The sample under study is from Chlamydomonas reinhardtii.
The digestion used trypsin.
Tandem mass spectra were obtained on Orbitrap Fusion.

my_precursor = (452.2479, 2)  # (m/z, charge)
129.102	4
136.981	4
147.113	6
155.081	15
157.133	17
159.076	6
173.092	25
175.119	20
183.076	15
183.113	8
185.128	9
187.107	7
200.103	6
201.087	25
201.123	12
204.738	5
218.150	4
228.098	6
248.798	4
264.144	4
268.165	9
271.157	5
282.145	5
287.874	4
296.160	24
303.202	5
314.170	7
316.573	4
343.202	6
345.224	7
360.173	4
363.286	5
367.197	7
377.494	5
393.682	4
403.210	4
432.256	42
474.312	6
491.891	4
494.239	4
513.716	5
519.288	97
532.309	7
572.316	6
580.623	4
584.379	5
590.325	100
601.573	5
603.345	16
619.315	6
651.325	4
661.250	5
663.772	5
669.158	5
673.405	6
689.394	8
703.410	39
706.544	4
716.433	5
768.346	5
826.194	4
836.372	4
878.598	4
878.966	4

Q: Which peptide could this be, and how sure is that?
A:
#1 EALASSAVR, probability 0.99

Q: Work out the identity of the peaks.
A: 175.119 [y1]; 345.224 [y3]; 432.256 [y4]; 519.288 [y5]; 590.325 [y6]; 703.410 [y7]; 201.087 [b2]; 314.170 [b3]; 572.316 [y6-H2O]; 343.202 [y7-H2O 2+]; 183.076 [b2-H2O]; 296.160 [b3-H2O]; 367.197 [b4-H2O]; 173.092 [a2]; 157.133 [internal AL-CO]; 159.076 [internal AS]; 185.128 [internal AL]

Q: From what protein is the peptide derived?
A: Pyruvate kinase (CHLRE_02g147900v5, A0A2K3E3L1), residues 400 to 408.

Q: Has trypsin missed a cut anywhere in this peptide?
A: Zero missed sites.

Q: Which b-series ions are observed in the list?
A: b2 and b3.

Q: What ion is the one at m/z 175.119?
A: m/z 175.119 is labelled y1, which refers to the last residue (R), charge 1+.